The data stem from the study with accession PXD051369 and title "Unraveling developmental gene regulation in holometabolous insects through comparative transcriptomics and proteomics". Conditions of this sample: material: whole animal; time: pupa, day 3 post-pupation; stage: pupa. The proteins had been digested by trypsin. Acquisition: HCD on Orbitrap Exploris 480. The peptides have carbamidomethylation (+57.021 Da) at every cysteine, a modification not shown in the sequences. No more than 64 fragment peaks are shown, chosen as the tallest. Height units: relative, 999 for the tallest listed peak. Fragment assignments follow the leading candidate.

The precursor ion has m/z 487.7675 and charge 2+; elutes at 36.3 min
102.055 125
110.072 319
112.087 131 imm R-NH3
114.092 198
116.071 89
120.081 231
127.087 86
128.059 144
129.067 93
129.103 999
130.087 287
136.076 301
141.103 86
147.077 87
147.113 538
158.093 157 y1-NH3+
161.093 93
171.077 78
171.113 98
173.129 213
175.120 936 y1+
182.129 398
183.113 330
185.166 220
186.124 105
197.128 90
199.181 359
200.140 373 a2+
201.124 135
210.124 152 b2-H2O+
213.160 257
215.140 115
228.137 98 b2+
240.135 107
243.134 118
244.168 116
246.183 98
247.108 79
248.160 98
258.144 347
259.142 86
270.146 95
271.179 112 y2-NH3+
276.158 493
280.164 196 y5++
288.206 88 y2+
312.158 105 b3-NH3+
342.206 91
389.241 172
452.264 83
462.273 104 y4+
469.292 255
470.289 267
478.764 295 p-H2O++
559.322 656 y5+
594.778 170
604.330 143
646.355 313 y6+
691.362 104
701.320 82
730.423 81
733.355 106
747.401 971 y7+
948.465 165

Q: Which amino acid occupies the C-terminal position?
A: Arginine, symbol R.

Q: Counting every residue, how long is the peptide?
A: 9 residues in total.

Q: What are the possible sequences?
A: QVTSPSSLR (prob. 0.99)

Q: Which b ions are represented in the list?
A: b2.

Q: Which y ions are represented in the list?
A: y1, y2, y4, y5, y6 and y7.

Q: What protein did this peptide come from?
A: Echinoderm microtubule-associated protein-like 2 (A0A8R2C697), residues 771 to 779; the same sequence is also encoded elsewhere (other genes: 7).

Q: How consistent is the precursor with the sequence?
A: Calculation gives m/z 487.7669, hence an error of +1.2 ppm.